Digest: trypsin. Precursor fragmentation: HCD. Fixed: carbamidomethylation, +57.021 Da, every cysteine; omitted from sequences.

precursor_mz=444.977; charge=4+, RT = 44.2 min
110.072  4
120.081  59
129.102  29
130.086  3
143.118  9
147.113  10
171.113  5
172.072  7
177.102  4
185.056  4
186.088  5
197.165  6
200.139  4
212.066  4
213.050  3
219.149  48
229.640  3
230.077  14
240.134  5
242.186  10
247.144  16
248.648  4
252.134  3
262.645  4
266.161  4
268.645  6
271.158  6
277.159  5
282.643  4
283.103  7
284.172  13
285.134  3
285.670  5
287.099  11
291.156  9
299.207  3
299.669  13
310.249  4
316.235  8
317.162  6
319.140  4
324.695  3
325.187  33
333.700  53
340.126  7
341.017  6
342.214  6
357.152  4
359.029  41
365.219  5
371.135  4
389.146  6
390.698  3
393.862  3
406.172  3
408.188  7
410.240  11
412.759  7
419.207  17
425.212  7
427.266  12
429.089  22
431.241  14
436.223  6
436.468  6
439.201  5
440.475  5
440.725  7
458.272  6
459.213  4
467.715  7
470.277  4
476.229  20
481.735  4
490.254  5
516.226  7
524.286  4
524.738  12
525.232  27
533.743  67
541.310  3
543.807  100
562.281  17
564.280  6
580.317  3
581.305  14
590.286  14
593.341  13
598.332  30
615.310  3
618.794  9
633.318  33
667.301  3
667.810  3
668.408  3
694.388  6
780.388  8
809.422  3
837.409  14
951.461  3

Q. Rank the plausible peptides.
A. KLGQNGLDNGFAMFHK (confident)

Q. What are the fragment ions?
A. {"imm(H)": 110.072, "imm(F)": 120.081, "y1-H2O": 129.102, "y1-NH3": 130.086, "internal LG-CO": 143.118, "y1": 147.113, "internal LG": 171.113, "internal NG": 172.072, "internal GQ": 186.088, "internal DN": 230.077, "b2": 242.186, "b5-NH3++": 262.645, "y2-H2O": 266.161, "b5++": 271.158, "y2": 284.172, "internal FH": 285.134, "internal DNG": 287.099, "b6-NH3++": 291.156, "b3": 299.207, "b6++": 299.669, "y5++": 317.162, "internal NGF": 319.140, "internal GQNG": 357.152, "y6++": 390.698, "y10+++": 393.862, "b4-NH3": 410.240, "y7++": 419.207, "b4": 427.266, "y3": 431.241, "p-H2O++++": 440.475, "p-NH3++++": 440.725, "y8-NH3++": 467.715, "y8++": 476.229, "b10-H2O++": 490.254, "b5-NH3": 524.286, "y9-H2O++": 524.738, "y9-NH3++": 525.232, "y9++": 533.743, "b5": 541.310, "y4": 562.281, "b11-NH3++": 564.280, "b6-H2O": 580.317, "b6-NH3": 581.305, "y10++": 590.286, "b6": 598.332, "y11++": 618.794, "y5": 633.318, "y12-NH3++": 667.301, "b7-NH3": 694.388, "y6": 780.388, "b8-NH3": 809.422, "y7": 837.409}

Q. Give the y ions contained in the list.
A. y1, y2, y3, y4, y5, y6, y7, y8, y9, y10 and y11.

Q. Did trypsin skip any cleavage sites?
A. Yes, 1; the enzyme did not cut after K1.

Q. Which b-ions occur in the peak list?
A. b2, b3, b4, b5 and b6.